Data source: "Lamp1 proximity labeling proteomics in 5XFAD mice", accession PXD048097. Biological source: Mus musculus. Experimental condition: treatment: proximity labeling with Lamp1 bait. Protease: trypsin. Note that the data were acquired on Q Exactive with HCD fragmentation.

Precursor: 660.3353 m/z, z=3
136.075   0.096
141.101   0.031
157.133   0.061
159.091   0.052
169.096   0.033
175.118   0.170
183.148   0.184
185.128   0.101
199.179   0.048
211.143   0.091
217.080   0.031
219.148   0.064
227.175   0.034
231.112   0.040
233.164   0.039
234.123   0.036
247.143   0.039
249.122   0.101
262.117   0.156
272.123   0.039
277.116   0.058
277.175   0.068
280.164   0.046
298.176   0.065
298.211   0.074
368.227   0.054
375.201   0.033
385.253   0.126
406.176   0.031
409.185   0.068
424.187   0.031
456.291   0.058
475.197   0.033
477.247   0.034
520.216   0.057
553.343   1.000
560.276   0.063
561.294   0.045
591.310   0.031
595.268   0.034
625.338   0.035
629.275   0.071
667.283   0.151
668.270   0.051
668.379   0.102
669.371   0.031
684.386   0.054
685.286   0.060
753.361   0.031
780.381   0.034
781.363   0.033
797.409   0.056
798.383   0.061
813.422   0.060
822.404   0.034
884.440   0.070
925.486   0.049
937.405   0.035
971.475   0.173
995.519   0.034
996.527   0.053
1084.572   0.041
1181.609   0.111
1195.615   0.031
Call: EFFNFLPLSSQ[Deamidated]DPAPIR
ID confidence: 99%
Modified residues: deamidation on Q11 | Elemental formula: C93H135N21O27 | Theoretical neutral mass: 1977.9836 Da | Error: +0.2 ppm | Share of listed intensity explained: 74% | Cleavages seen: 14 of 16 | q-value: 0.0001 | Protein match: Propionyl-CoA carboxylase beta chain, mitochondrial (Pccb, Q99MN9) | Species: Mus musculus | Measured neutral mass: 1977.984 Da | Order not shown by the fragments: N4-F5, P15-I16
Matched peaks:
int. PA-CO: 141.101
int. PA: 169.096
y1: 175.118
int. LP-CO: 183.148
int. LP: 211.143
int. SQ[Deamidated]: 217.080
int. FN-CO: 234.123
a2: 249.122
int. FN: 262.117
b2: 277.116
y5^2: 277.175
int. PLS-H2O: 280.164
int. PLS: 298.176
y3-NH3: 368.227
int. NFL: 375.201
y3: 385.253
b3-H2O: 406.176
int. FFN: 409.185
b3: 424.187
y4: 456.291
b4-H2O: 520.216
y5: 553.343
y11^2: 591.310
int. PLSSQ[Deamidated]D: 629.275
b5-H2O: 667.283
b5-NH3: 668.270
y6: 668.379
b5: 685.286
b6-H2O: 780.381
b6-NH3: 781.363
y7: 797.409
b6: 798.383
y8: 884.440
y16^2: 925.486
y9: 971.475
y10: 1084.572
y11: 1181.609